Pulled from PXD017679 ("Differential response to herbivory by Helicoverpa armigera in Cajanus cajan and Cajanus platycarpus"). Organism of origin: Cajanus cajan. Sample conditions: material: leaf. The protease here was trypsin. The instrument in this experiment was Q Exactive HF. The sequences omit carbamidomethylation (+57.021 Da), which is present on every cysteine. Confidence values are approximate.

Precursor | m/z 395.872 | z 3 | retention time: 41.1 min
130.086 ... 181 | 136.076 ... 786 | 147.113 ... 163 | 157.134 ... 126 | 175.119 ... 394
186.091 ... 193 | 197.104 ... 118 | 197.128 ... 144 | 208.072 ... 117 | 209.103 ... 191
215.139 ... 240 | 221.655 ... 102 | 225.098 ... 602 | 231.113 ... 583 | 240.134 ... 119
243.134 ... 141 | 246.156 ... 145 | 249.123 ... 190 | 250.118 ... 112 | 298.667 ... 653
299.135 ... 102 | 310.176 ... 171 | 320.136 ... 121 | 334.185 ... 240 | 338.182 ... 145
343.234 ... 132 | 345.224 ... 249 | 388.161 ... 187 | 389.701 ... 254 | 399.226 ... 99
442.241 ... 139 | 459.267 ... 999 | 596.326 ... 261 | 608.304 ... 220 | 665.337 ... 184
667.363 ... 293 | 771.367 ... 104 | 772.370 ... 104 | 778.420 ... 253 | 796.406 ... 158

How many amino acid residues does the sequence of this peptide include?
The peptide has 10 residues.

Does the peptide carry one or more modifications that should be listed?
No, none to report.

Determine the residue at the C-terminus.
That is arginine (R).

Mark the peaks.
175.119 is y1; 209.103 is int. AH; 215.139 is int. LE-CO; 243.134 is int. LE; 246.156 is y2; 249.123 is a2; 298.667 is y5(2+); 334.185 is y6(2+); 345.224 is y3; 389.701 is y7-H2O(2+); 442.241 is y4-NH3; 459.267 is y4; 596.326 is y5; 667.363 is y6; 796.406 is y7

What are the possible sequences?
EFLEAHNVAR
Match confidence: very high

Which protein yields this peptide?
STS14 protein (KK1_013002, A0A151TI90), residues 322 to 331.

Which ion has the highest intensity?
Peak m/z 459.267 -> y4: the last 4 residues (NVAR), charge 1+.

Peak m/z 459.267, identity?
The peak at m/z 459.267 is assigned to y4, which represents the last 4 residues (NVAR), charge 1+.